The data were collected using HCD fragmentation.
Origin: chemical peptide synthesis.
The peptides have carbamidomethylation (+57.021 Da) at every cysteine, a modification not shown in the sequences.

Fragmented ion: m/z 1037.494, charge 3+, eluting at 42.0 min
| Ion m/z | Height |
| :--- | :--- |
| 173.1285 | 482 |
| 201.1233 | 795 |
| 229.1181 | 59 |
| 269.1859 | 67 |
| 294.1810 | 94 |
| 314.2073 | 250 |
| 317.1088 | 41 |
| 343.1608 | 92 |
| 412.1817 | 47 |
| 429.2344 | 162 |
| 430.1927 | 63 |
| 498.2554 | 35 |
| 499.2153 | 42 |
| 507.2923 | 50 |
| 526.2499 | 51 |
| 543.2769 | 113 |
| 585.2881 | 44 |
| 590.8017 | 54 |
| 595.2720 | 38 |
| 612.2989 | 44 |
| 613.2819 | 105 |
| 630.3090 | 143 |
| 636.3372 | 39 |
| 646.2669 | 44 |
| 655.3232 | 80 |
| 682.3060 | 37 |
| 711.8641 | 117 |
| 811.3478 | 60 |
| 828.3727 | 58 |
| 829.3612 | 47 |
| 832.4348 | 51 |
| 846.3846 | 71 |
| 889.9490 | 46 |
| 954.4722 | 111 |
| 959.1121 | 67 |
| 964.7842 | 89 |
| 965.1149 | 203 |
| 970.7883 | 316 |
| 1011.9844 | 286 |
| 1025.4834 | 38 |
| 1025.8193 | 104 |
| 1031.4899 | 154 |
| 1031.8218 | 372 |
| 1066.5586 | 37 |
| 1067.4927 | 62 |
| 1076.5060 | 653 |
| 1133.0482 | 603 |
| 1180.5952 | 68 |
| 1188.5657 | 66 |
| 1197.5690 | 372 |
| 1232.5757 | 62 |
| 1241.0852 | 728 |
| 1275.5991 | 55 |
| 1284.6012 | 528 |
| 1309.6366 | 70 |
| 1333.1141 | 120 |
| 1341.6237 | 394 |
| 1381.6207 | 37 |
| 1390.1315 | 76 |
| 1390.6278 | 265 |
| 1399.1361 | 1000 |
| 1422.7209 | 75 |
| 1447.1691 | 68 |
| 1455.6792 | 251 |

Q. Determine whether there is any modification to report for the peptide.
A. None.

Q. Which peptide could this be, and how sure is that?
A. SLIDNSSEIEDEDQILENSSQKENVFK
Conf.: high, 99%

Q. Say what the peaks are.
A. y24^2 at 1399.1361 | b2 at 201.1233 | y21^2 at 1241.0852 | y18^2 at 1076.5060 | y19^2 at 1133.0482 | y22^2 at 1284.6012 | a2 at 173.1285 | y23^2 at 1341.6237 | parent-NH3^3 at 1031.8218 | y20^2 at 1197.5690 | y25^3 at 970.7883 | y17^2 at 1011.9844 | y24-NH3^2 at 1390.6278 | y25^2 at 1455.6792 | b3 at 314.2073 | b4 at 429.2344 | parent-H2O^3 at 1031.4899 | b6 at 630.3090 | y23-NH3^2 at 1333.1141 | y12^2 at 711.8641 | b5 at 543.2769 | y16^2 at 954.4722 | b6-NH3 at 613.2819 | y2 at 294.1810 | internal IDN at 343.1608 | y11^2 at 655.3232 | y24-H2O^2 at 1390.1315 | y12 at 1422.7209 | b8 at 846.3846 | y11 at 1309.6366 | y10 at 1180.5952 | y25-NH3^2 at 1447.1691 | y20-H2O^2 at 1188.5657 | internal IDNS at 430.1927 | y21-NH3^2 at 1232.5757 | y18-H2O^2 at 1067.4927 | internal ID at 229.1181 | b8-H2O at 828.3727 | y22-H2O^2 at 1275.5991 | y10^2 at 590.8017 | b5-NH3 at 526.2499 | y14^2 at 832.4348 | y4 at 507.2923 | b8-NH3 at 829.3612 | y15^2 at 889.9490 | b6-H2O at 612.2989 | internal DNS at 317.1088 | y5 at 636.3372 | y9 at 1066.5586